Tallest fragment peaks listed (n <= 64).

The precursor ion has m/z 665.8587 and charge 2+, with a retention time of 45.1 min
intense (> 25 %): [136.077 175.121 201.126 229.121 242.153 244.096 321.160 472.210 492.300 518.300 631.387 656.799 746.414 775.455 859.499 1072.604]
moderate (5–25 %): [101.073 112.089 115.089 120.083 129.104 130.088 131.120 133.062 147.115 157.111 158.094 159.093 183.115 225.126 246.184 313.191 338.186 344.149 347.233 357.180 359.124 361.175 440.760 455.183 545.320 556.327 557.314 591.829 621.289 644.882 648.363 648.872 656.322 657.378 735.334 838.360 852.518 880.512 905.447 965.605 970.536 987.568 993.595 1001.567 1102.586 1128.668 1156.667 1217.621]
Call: LDDQLDLGNTVK
Assignment confidence: very likely
Precursor mass error: +19.0 ppm; Backbone bonds with an ion: 10 of 11; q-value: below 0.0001; Neutral mass: 1329.703 Da; Residues whose order the peaks leave open: G8-N9
Ion assignments: y1 = 147.115, y2 = 246.184, y3 = 347.233, y5 = 518.300, y6 = 631.387, y7 = 746.414, y8 = 859.499, y9 = 987.568, y10 = 1102.586, y11 = 1217.621, b2 = 229.121, b3 = 344.149, b4 = 472.210, y1-H2O = 129.104, y1-NH3 = 130.088, y9-NH3 = 970.536, b4-NH3 = 455.183, a2 = 201.126, int. DQL = 357.180, int. DDQ = 359.124, imm Q = 101.073

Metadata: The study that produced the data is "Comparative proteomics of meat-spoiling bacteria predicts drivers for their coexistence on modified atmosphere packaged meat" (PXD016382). Recorded for this sample: material: bacterial cells; medium: meat simulation medium; time: exponential growth phase. Digest: trypsin. Run on Q Exactive HF-X, fragmented with HCD.